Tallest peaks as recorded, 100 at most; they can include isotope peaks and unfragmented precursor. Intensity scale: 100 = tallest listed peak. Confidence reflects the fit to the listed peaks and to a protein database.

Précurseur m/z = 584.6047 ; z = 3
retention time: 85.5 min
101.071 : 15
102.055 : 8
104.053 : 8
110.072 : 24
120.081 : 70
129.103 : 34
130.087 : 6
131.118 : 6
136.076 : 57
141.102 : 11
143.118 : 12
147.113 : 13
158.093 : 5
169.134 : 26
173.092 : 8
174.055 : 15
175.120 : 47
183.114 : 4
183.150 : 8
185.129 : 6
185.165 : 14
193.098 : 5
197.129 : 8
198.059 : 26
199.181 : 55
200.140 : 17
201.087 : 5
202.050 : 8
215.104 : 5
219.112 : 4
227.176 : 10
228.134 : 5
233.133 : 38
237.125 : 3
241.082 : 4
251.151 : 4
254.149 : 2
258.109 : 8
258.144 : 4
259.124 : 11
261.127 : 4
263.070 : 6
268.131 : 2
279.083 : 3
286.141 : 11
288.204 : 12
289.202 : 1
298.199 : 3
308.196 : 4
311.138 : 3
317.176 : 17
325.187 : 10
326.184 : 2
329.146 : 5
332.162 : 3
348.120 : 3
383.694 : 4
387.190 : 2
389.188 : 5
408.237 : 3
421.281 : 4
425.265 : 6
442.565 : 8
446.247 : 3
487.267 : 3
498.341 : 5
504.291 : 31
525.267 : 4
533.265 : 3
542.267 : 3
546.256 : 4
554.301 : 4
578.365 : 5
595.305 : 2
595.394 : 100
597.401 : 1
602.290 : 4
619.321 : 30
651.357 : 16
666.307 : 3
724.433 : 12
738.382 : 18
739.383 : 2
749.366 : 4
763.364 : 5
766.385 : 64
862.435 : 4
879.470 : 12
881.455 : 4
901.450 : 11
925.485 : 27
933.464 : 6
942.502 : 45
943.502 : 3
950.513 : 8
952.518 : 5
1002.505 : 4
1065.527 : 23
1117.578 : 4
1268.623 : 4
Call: MM[Oxidation]IDGWTYSPEHLR
Confidence: 50%
Not ruled out: M[Oxidation]MIDGWTYSPEHLR, probability 45%
Precursor neutral mass: 1750.792 Da
Explained peaks, assuming the first: 175.12 y1, 288.20 y2, 425.27 y3, 554.30 y4, 651.36 y5, 326.18 y5^2, 738.38 y6, 901.45 y7, 1002.51 y8, 279.08 b2, 158.09 y1-NH3, 408.24 y3-NH3, 317.18 y5-H2O^2, 102.06 immonium E, 104.05 immonium M, 110.07 immonium H, 136.08 immonium Y, 739.38 y6 M+1
Likely co-fragmented peptide: M[Oxidation]LQEAVDALFDNSKR (3+, m/z 584.96): 261.13 b2, 389.19 b3, 504.29 y4, 619.32 y5, 766.39 y6, 879.47 y7, 950.51 y8, 1065.53 y9

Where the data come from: Conditions of this sample: organism: Treponema sp. T19; material: cell pellet. The protein sample was treated with trypsin for digestion. MS instrument: Q Exactive.